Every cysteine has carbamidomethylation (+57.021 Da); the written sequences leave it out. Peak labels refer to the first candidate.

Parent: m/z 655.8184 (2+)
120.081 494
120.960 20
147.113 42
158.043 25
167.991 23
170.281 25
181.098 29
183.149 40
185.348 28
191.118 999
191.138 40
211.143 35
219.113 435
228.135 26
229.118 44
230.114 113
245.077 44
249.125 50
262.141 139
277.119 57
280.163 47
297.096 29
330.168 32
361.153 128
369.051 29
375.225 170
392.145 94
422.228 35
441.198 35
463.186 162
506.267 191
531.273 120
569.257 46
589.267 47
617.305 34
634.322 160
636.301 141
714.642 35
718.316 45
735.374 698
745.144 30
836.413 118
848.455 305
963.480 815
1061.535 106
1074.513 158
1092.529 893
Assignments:
* 147.113 = y1
* 262.141 = y2
* 375.225 = y3
* 506.267 = y4
* 634.322 = y5
* 735.374 = y6
* 848.455 = y7
* 963.480 = y8
* 1092.529 = y9
* 219.113 = b2
* 463.186 = b4
* 617.305 = y5-NH3
* 1074.513 = y9-H2O
* 191.118 = a2
* 229.118 = internal DI
* 230.114 = internal TQ
* 245.077 = internal ED
* 249.125 = internal FE-CO
* 277.119 = internal FE
* 330.168 = internal DIT
* 361.153 = internal TQM
* 392.145 = internal FED
* 120.081 = F immonium
Leading candidate: AFEDITQMLDK (high, 99%)
Modified residues: none | Chemical formula: C57H91N13O20S | Monoisotopic mass: 1309.6224 Da | Error: -0.1 ppm | Share of listed intensity explained: 84% | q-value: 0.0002 | Organism: Trichoplusia ni | Order not fixed by the main ion series: A1-F2

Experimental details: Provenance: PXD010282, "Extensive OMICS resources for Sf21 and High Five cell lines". Organisms in this study: Spodoptera frugiperda and Trichoplusia ni. Sample details: strain: High Five; material: cells; extract: tryptic peptides, high pH reversed-phase prefractionated; method: MaxQuant Andromeda peak list, HCD FTMS. Peptides were generated by digestion with trypsin. These are deconvoluted peaks, so an ion of higher charge, the precursor included, can appear at its 1+ m/z.